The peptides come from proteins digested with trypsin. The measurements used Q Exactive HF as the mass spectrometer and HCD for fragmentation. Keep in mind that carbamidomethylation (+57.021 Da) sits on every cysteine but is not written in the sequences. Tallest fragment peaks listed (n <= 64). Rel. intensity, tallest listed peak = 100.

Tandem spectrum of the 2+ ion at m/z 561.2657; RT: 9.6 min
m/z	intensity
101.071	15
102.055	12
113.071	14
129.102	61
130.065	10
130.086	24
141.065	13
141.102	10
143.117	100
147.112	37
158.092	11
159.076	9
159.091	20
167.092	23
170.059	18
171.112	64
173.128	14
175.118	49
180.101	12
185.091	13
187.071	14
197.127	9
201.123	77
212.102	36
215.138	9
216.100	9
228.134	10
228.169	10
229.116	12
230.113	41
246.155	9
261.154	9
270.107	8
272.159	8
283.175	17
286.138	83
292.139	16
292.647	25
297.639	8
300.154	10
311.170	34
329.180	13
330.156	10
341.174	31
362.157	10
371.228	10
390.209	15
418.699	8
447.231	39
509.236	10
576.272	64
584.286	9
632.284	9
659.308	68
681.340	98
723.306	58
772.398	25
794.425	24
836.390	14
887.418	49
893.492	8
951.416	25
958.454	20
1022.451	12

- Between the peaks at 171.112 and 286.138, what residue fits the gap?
  A difference of 115.026 is observed; it matches aspartate (D), residue mass 115.027.

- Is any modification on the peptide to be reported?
  Yes. Mods: oxidation on M5.

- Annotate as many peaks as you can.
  {"y1": 175.12, "y2": 246.16, "y4": 447.23, "y5": 576.27, "y6": 723.31, "y6^2": 362.16, "y7": 836.39, "y7^2": 418.70, "y8": 951.42, "y9": 1022.45, "b2": 171.11, "b3": 286.14, "y1-NH3": 158.09, "y6-CH4SO": 659.31, "y6-CH4SO^2": 330.16, "y8-CH4SO": 887.42, "y9-CH4SO": 958.45, "a2": 143.12, "ADI internal": 300.15, "E immonium": 102.06}

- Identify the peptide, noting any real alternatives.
  1. VADIM[Oxidation]ESNAR (confident)

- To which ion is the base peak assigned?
  mz=143.117; ion=a2; description=the first 2 residues (VA), charge 1+, minus CO

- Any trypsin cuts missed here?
  No site was missed.